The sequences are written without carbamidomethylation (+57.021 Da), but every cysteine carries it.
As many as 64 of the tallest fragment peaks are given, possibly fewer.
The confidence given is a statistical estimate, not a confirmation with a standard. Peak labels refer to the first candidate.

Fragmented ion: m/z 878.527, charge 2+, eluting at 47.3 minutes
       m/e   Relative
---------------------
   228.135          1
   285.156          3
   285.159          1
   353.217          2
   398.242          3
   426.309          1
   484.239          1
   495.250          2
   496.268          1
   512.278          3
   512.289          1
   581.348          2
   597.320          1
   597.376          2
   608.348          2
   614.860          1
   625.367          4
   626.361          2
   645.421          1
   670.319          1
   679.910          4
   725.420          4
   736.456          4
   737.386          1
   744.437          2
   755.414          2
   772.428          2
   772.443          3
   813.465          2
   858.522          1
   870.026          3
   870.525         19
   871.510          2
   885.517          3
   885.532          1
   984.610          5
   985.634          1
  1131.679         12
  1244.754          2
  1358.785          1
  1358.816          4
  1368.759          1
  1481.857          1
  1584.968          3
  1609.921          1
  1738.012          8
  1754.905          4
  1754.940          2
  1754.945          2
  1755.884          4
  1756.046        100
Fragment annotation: y5 = 645.421, y7 +PE = 871.510, y8 +L = 984.610, y9 +F = 1131.679, y10 +I = 1244.754, y11 +N = 1358.816, y11^2 = 679.910, y12^2 +I = 736.456, y13 +I = 1584.968, b3 +GNI = 285.156, b4 +I = 398.242, b5 +N = 512.278, b6 +I = 625.367, b7 +F = 772.428, b8 +L = 885.517, b12 = 1368.759, b13 +L = 1481.857, b14 +K = 1609.921, b5-17 = 495.250, b6-17 = 608.348, b7-17 = 755.414, a6 = 597.376, a7 = 744.437, prec = 1756.046, PEKE internal = 484.239, PEKEL internal = 597.320, PEKELK internal = 725.420
Top candidate: GNIINIFLPEKELKK (very strong)
Modifications: none
Formula: C82H138N20O22
Calculated mass: 1755.0295 Da
Share of listed intensity explained: 73%
Protein match: Tryptophan--tRNA ligase (trpS, A0A3M7TCQ5)
Position in protein: 198-212
Taxon: Chryseobacterium nematophagum
Measured neutral mass: 1755.039 Da
Order taken from the database: G1-N2, P9-E10, K11-E12

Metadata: The sample was taken from Chryseobacterium nematophagum. Proteins were cut into peptides with trypsin. Instrument | timsTOF HT.